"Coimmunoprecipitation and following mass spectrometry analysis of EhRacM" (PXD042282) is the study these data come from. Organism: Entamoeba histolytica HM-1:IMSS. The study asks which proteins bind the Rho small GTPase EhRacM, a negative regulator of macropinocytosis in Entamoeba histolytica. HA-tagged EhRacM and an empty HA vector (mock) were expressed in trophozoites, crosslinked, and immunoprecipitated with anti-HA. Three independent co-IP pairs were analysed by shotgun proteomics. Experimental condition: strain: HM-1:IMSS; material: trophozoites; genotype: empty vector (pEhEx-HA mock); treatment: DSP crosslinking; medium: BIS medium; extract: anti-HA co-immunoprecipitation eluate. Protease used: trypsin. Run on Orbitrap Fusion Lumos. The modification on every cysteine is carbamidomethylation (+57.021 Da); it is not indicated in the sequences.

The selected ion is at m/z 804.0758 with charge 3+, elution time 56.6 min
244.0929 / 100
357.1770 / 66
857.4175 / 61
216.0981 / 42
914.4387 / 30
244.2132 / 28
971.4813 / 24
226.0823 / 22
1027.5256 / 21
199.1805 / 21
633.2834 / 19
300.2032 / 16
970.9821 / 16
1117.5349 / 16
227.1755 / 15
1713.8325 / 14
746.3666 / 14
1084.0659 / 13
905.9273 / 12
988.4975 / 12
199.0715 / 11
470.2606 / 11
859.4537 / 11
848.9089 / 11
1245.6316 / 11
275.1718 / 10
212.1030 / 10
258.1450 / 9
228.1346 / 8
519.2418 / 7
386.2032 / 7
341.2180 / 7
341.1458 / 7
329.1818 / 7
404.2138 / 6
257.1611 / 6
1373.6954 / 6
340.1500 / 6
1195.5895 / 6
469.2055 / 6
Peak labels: 199.1805 [int(II-CO)], 212.1030 [int(NP)], 216.0981 [a2+], 226.0823 [b2-H2O+], 227.1755 [int(II)], 228.1346 [int(IN)], 244.0929 [b2+], 257.1611 [y2-H2O+], 258.1450 [y2-NH3+], 275.1718 [y2+], 329.1818 [a3+], 340.1500 [b3-NH3+], 341.1458 [int(PNE)], 341.2180 [int(IIN)], 357.1770 [b3+], 386.2032 [y3-H2O+], 404.2138 [y3+], 469.2055 [int(PNEQ)], 470.2606 [b4+], 519.2418 [y4+], 633.2834 [y5+], 746.3666 [y6+], 848.9089 [y14-NH3++], 857.4175 [y14++], 859.4537 [y7+], 905.9273 [y15-NH3++], 914.4387 [y15++], 970.9821 [y16++], 971.4813 [y16++ iso1], 988.4975 [y8+], 1027.5256 [y17++], 1084.0659 [y18++], 1117.5349 [y9+], 1245.6316 [y10+], 1373.6954 [y11+], 1713.8325 [y14+]
Hits: {"NEIIINPNEQKEELLNDEQK": 0.99}
Chemical formula: C102H168N28O39
Calculated mass: 2409.2023 Da
Error: +1.3 ppm
Share of listed intensity explained: 92%
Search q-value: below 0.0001
Source protein: Glycerophosphocholine acyltransferase 1 (EHI_109690, C4M3J9)
Protein positions: 368-387
Protein's organism: Entamoeba histolytica
Neutral mass: 2409.206 Da
Order taken from the database: N1-E2, P7-E9, Q19-K20